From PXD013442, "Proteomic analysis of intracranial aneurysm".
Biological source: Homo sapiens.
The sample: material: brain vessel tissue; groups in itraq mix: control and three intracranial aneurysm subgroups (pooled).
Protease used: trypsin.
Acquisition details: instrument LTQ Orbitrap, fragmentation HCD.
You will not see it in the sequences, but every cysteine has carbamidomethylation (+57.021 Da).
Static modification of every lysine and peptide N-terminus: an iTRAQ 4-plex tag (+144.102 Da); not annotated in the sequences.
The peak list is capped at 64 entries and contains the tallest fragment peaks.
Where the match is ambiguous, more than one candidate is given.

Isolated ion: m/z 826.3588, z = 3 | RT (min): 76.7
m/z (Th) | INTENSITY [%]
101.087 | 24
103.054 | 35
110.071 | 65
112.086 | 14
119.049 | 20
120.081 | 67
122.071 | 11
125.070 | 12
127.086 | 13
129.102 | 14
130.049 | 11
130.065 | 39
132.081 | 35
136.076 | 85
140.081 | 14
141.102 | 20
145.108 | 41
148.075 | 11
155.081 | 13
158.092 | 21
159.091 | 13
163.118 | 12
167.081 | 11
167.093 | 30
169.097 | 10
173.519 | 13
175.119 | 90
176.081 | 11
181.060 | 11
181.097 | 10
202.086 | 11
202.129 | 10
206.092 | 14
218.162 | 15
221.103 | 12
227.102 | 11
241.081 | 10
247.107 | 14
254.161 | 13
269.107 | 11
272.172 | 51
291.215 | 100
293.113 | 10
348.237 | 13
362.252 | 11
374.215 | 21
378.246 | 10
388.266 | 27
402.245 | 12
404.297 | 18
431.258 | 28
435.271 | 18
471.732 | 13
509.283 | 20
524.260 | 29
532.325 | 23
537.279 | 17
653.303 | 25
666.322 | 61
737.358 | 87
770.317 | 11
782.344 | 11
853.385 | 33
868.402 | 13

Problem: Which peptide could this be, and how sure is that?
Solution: TQYEAMASSNMHEAEEWYR (confidence 0.99)

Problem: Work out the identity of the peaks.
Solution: 175.119 (y1 +R), 524.260 (y3 +WY), 653.303 (y4 +E), 782.344 (y5 +E), 853.385 (y6 +A), 374.215 (b2 +TQ), 537.279 (b3 +Y), 666.322 (b4 +E), 737.358 (b5 +A), 868.402 (b6 +M), 158.092 (y1-17), 218.162 (a1), 509.283 (a3), 110.071 (imm H), 112.086 (imm R-17), 136.076 (imm Y), 159.091 (imm W), 145.108 (intact tag)

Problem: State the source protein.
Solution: Glial fibrillary acidic protein (GFAP, P14136), residues 240 to 258.

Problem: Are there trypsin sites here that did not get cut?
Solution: No site was missed.

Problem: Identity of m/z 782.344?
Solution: m/z 782.344 is due to y5, that is, the last 5 residues (EEWYR), charge 1+.

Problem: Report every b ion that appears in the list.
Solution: b2, b3, b4, b5 and b6.